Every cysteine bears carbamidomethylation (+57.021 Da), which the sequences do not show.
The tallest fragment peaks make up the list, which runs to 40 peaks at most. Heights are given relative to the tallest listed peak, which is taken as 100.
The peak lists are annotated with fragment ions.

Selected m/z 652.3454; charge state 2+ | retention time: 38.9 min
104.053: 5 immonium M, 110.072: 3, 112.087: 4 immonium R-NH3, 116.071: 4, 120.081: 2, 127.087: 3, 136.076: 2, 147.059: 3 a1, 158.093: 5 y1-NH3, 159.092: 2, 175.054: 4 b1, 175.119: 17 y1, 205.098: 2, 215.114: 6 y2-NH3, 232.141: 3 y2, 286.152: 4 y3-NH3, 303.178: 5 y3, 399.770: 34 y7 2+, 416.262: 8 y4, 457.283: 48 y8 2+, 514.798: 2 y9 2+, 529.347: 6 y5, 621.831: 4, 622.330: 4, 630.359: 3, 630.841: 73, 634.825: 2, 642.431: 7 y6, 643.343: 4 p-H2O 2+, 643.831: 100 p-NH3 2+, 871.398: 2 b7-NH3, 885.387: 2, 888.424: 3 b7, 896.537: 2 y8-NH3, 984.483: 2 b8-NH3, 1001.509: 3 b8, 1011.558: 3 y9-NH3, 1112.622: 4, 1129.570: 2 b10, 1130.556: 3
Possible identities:
1) (carb)-MTDDRLIIAGR (probable)
Molecular formula: C53H94N18O18S | Precursor error: +3.7 ppm | Explained intensity: 71% | Backbone bonds with an ion: 10 of 10 | From protein: Thiazole synthase (thiG, A0A0S4KUZ4) | Position in protein: 1-11 | Protein's organism: Candidatus Nitrospira | Measured neutral mass: 1302.676 Da | Order not shown by the fragments: none

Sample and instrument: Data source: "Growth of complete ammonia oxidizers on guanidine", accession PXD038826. The sample under study is from Candidatus Nitrospira inopinata. The sample was digested using trypsin. Spectra from Q Exactive HF, fragmentation method HCD.